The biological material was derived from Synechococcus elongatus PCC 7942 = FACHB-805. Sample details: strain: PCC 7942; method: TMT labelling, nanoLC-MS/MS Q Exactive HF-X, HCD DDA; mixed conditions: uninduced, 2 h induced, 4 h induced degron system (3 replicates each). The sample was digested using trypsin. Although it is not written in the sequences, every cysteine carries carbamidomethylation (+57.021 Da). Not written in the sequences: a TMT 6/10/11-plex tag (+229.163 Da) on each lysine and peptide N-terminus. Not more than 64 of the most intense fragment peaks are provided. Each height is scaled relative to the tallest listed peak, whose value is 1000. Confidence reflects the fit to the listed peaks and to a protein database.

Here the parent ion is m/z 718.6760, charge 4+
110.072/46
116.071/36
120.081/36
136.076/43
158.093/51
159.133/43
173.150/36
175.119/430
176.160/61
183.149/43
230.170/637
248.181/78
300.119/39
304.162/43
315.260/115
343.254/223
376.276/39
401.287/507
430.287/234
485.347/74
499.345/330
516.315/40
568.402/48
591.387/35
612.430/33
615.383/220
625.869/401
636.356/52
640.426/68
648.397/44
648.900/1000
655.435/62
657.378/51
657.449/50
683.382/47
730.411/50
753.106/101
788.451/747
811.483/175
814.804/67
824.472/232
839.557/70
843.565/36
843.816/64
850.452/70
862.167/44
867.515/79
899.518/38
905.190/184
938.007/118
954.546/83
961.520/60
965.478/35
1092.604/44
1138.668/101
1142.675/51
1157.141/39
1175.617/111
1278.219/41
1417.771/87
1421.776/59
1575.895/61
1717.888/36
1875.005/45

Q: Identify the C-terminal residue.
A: Arginine, i.e. R.

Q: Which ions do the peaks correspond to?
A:
175.119 y1
401.287 y3
516.315 y4
615.383 y5
730.411 y6
625.869 y8^2
683.382 y9^2
1575.895 y11
788.451 y11^2
1875.005 y14
938.007 y14^2
814.804 y17^3
843.816 y18^3
343.254 b1
430.287 b2
640.426 b4
499.345 b5^2
591.387 b7^2
648.900 b8^2
811.483 b11^2
753.106 b14^3
824.472 b16^3
862.167 b17^3
158.093 y1-NH3
315.260 a1
612.430 a4
300.119 internal PSD
568.402 internal PIK
636.356 internal DYK
655.435 internal SPIK
657.378 internal KPSD
867.515 internal PIKPSD
961.520 internal PIDYKD
136.076 Imm-Y
230.170 cleaved tag

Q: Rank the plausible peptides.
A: LSPIKPSDPIDYKDVDLLR (very high)

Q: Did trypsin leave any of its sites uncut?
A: Missed after K13; count 1.

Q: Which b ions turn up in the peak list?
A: b1, b2, b4, b5, b7, b8, b11, b14, b16 and b17.

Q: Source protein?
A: Small ribosomal subunit protein bS18 (rpsR, Q31P66), residues 8 to 26.